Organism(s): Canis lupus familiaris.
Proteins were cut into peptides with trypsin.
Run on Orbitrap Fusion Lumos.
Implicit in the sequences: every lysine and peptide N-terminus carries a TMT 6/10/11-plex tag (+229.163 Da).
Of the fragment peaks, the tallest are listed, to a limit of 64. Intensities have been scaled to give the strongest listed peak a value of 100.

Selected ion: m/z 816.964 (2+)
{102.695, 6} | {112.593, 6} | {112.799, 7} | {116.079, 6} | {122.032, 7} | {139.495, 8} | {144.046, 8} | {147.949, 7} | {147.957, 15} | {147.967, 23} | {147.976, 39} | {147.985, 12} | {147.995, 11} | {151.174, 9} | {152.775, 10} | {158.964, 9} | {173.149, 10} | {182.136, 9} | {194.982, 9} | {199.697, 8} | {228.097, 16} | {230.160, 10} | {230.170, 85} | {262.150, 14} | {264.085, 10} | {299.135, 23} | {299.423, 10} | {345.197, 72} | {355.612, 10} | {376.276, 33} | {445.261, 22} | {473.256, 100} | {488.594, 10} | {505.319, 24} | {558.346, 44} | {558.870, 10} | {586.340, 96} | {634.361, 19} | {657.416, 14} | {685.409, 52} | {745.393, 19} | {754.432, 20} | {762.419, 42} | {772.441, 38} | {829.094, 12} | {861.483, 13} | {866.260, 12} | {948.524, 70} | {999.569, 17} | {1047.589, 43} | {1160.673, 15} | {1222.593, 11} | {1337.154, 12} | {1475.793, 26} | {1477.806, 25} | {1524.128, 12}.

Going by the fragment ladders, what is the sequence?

Converting the precursor at m/z 816.964 (2+) to neutral mass gives 1631.913 Da.

y-ion series, C-terminus onward, starting at 19.018 (water plus a proton):
y1 376.276: +357.258 = K(+229.16)
y2 505.319: +129.043 = E
y3 634.361: +129.042 = E
y4 762.419: +128.058 = Q
y5 861.483: +99.064 = V
y6 948.524: +87.041 = S
y7 1047.589: +99.065 = V
y8 1160.673: +113.084 = L/I
Gap from the last y ion to MH+: 472.25 = a gap that may be D + Q, or E + N, or G + W, after taking off the terminal +229.16 (this step gives no order)

The b series goes from the N-terminus, and its starting value is a proton (1.007):
b1 345.197: +344.190 = D with the terminal +229.16
b2 473.256: +128.059 = Q
b3 586.340: +113.084 = L/I
b4 685.409: +99.069 = V
b5 772.441: +87.032 = S
b7 999.569: +227.128 = a gap that may be A + R, or L/I + N, or Q + V (this step gives no order)
Step from the final b ion to the whole peptide (MH+ - H2O): 615.34 = a gap (residues unknown)

Match = DQIVSVQEEK, mass (calc.) = 1631.914 Da. These steps cannot tell L from I.

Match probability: 0.99
Ion assignments: {"b2": 473.256, "b3": 586.340, "cleaved tag": 230.170, "b1": 345.197, "y6": 948.524, "b4": 685.409, "a3": 558.346, "y7": 1047.589, "y4": 762.419, "b5": 772.441, "y1": 376.276, "y2": 505.319, "a2": 445.261, "b5-H2O": 754.432, "y4-NH3": 745.393, "y3": 634.361, "b7": 999.569, "y8": 1160.673, "a4": 657.416, "y5": 861.483}